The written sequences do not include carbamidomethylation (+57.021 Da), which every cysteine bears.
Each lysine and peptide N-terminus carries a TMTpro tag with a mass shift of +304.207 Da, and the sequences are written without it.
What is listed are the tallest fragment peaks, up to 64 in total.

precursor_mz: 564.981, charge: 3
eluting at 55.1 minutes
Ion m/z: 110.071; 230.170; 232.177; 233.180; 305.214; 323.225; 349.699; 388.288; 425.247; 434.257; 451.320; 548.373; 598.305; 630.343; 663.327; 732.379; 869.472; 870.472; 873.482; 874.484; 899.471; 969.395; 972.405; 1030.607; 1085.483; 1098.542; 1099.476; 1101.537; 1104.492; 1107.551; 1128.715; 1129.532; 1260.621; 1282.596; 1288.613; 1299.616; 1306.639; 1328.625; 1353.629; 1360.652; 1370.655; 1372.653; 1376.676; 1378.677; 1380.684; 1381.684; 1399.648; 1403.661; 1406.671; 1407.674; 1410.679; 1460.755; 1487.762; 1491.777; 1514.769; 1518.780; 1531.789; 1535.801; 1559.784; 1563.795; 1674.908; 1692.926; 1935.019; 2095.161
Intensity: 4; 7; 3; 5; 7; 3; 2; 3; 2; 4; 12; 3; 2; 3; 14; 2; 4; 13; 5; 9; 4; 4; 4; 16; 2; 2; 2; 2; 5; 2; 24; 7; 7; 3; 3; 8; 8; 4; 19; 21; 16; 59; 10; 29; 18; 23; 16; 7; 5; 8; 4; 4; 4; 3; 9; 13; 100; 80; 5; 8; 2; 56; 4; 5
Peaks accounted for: no ion series assigned
Proposed peptide: no reliable match

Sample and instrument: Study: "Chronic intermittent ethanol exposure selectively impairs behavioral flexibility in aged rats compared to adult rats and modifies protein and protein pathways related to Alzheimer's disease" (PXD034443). Taxonomy: Rattus norvegicus. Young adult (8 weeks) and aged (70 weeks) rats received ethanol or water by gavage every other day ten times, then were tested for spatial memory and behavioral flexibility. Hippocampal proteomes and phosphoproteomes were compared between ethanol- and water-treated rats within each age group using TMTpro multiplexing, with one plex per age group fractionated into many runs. Recorded for this sample: material: hippocampus; time: aged (70 weeks old at start); tmt mix: ethanol gavage and water gavage rats; fraction: 15. The proteins had been digested by trypsin. Spectrometer: Q Exactive HF.